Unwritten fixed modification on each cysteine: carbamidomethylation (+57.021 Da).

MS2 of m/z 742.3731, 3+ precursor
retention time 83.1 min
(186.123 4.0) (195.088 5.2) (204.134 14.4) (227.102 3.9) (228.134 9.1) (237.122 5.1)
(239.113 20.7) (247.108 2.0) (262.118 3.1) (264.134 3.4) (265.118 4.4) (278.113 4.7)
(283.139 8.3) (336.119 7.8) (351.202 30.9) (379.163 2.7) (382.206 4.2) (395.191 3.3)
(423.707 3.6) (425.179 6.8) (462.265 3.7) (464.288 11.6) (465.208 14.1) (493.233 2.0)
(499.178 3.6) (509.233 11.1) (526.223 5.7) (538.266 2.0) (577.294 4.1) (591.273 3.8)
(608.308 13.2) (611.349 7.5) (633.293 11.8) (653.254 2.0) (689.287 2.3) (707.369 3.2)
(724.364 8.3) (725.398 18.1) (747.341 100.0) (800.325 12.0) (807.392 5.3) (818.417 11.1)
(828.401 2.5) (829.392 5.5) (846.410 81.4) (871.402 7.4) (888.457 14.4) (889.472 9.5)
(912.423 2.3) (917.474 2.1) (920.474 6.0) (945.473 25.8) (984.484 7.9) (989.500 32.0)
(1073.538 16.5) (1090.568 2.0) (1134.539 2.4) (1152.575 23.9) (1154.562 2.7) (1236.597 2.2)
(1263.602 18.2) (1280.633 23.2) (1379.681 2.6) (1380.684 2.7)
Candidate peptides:
  THPEPANVVQYTYNFIFGK (confidence 99%)
PTMs: none
Chemical formula: C105H149N25O29
Theoretical neutral mass: 2224.0953 Da
Precursor error: +1.0 ppm
Explained intensity: 82%
Measured neutral mass: 2224.097 Da
Fragment ions: y2 204.13; y3 351.20; y4 464.29; y5 611.35; y6 725.40; y7 888.46; y8 989.50; y9 1152.58; y10 1280.63; y11 1379.68; b2 239.11; b4 465.21; b6 633.29; b7 747.34; b8 846.41; b8 2+ 423.71; b9 945.47; b10 1073.54; b11 1236.60; y2-H2O 186.12; y10-NH3 1263.60; b8-H2O 828.40; b8-NH3 829.39; a8 818.42; internal PE 227.10; internal VQ 228.13; internal YT-CO 237.12; internal YT-H2O 247.11; internal NF 262.12; internal YT 265.12; internal YN 278.11; internal PAN 283.14; internal TYN 379.16; internal PANV 382.21; internal PEPA 395.19; internal YNF 425.18; internal PEPAN 509.23; internal YNFI 538.27; y11 isotope 1380.68

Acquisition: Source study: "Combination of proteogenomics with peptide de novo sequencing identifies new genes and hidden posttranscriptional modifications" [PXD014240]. Species sampled: Sordaria macrospora. The sample: strain: R19027 (wild type); genotype: wild type; genome: PRJNA391581; material: mycelium; time: 7 days; medium: BMM liquid medium; method: trypsin digestion, pH 8. Cleaved with trypsin.